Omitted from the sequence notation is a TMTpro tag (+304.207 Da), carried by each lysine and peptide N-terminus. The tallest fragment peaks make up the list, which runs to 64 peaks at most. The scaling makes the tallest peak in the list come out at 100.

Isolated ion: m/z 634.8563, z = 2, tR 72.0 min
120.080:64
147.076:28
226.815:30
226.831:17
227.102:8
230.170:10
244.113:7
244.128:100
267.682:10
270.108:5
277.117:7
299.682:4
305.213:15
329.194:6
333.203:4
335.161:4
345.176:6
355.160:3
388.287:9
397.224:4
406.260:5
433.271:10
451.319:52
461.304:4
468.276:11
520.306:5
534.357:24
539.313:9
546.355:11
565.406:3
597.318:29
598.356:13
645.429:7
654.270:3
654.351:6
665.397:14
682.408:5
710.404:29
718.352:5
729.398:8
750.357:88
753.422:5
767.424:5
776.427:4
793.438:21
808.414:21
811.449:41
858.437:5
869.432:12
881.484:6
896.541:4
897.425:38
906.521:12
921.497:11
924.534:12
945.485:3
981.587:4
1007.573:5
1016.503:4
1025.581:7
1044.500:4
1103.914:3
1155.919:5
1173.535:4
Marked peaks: 147.076 y1 +Q, 244.128 y2 +P, 345.176 y3 +T, 468.276 b1 +Y, 597.318 b2 +E, 710.404 b3 +L, 811.449 b4 +T, 924.534 b5 +L, 1025.581 b6 +T, 227.102 y2-NH3, 793.438 b4-H2O, 906.521 b5-H2O, 1007.573 b6-H2O, 682.408 a3, 896.541 a5, 305.213 cleaved tag
Rank 1: YELTLTPQ
Reliability: 99%
Molecular formula: C52[13C]7H94N10[15N]2O18
Calculated monoisotopic mass: 1267.6985 Da
Mass error: -0.3 ppm
Explained intensity: 36%
Protein match: Penicillin G acylase (Bd2313, Q6MKS0)
Protein's organism: Bdellovibrio bacteriovorus
Neutral mass: 1267.698 Da
Order not shown by the fragments: none
Probably mixed in: TNDDFFEMM(ox)K/3 at m/z 634.65, with 451.319 y1, 520.306 b2, 598.356 y2, 729.398 y3, 750.357 b4, 858.437 y4, 897.425 b5, 1044.500 b6, 1173.535 b7

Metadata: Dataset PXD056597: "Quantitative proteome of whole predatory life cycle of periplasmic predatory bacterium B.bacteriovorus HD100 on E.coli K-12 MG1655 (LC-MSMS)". Sample from Bdellovibrio bacteriovorus HD100. The sample: strain: HD100 and K-12 MG1655; material: cell pellet; genotype: wild type; medium: Ca/HEPES buffer. Peptides were produced with trypsin as the protease. The instrument used was Orbitrap Fusion Lumos.